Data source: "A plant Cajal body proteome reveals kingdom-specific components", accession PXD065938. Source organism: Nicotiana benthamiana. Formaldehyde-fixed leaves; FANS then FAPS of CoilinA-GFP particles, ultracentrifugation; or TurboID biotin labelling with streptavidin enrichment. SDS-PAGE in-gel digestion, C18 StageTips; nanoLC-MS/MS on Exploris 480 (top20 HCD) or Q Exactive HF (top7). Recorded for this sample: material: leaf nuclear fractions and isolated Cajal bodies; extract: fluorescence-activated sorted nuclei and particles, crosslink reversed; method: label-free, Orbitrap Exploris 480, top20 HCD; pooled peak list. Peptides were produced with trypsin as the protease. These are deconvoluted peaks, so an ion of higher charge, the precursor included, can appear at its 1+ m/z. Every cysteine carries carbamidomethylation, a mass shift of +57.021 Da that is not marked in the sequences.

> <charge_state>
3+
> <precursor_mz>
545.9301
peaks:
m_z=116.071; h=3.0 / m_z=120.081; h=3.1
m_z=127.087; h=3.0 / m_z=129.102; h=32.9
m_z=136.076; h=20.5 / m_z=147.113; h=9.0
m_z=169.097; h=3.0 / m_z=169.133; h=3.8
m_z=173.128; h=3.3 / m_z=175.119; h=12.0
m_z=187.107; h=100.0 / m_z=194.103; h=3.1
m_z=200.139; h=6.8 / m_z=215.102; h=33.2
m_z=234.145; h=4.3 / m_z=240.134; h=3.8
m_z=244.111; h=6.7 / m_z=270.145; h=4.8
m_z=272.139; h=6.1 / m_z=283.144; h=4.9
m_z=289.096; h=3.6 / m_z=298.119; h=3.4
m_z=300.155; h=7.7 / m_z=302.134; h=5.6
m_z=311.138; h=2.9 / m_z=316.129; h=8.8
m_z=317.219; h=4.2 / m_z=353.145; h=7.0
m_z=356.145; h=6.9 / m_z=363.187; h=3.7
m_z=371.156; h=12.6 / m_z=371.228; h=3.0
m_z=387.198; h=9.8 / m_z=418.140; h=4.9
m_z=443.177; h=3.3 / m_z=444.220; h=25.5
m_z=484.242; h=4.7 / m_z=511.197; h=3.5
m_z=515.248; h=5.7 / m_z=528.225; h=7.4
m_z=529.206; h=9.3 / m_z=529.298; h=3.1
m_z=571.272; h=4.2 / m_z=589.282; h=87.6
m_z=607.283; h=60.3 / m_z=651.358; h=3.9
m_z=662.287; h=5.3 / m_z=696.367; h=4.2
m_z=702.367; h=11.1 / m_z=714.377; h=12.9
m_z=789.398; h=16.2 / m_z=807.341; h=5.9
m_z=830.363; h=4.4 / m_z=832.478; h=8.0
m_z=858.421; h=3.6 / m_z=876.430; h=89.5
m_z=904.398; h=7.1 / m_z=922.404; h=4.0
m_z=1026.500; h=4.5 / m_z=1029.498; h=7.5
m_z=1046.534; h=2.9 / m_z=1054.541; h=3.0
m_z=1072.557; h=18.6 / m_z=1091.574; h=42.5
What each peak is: Imm-Y 136.076, y(1) 175.119, y(3)²⁺ 194.103, b(2) 200.139, y(3) 387.198, y(4) 444.220, b(10)²⁺ 515.248, y(5) 607.283, b(8)-H2O 696.367, b(8) 714.377, y(6)-H2O 807.341, y(7)-H2O 904.398, y(7) 922.404, b(10) 1029.498
Plausible peptides:
  AKPVSSGSPW(+31.99)YGPDR (toss-up)